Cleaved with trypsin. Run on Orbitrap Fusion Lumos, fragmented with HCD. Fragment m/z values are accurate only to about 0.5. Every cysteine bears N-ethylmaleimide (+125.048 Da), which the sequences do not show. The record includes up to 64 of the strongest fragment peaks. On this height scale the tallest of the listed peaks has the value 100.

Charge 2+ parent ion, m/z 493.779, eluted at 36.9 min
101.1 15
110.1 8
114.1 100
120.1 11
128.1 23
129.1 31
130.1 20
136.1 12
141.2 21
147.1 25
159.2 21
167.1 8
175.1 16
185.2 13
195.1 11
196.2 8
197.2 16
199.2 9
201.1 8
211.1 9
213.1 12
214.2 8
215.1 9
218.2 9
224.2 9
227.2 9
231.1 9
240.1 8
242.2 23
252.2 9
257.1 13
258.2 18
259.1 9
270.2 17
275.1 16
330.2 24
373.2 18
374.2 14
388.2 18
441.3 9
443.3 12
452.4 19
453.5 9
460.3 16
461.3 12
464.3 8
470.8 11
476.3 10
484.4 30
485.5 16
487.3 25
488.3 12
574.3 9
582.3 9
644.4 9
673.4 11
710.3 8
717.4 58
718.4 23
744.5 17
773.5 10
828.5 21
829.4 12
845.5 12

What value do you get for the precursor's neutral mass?
985.543 Da, the result of (m/z minus 1.00728) times 2.

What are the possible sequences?
(+42.01)-VQTEVLQK, 0.85

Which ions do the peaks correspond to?
a1 at 114.1 | y6 at 717.4 | y1-H2O at 129.1 | parent-H2O(2+) at 484.4 | y4 at 487.3 | y1 at 147.1 | a2 at 242.2 | y6 M+1 at 718.4 | y7-NH3 at 828.5 | y3 at 388.2 | y2-NH3 at 258.2 | b2 at 270.2 | y2 at 275.1 | y2-H2O at 257.1 | y7 at 845.5 | y7-NH3 M+1 at 829.4 | b5-NH3 at 582.3 | b2-H2O at 252.2

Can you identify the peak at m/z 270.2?
m/z 270.2 corresponds to b2, i.e. the first 2 residues (VQ), charge 1+.

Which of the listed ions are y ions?
y1, y2, y3, y4, y6 and y7.

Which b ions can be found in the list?
b2.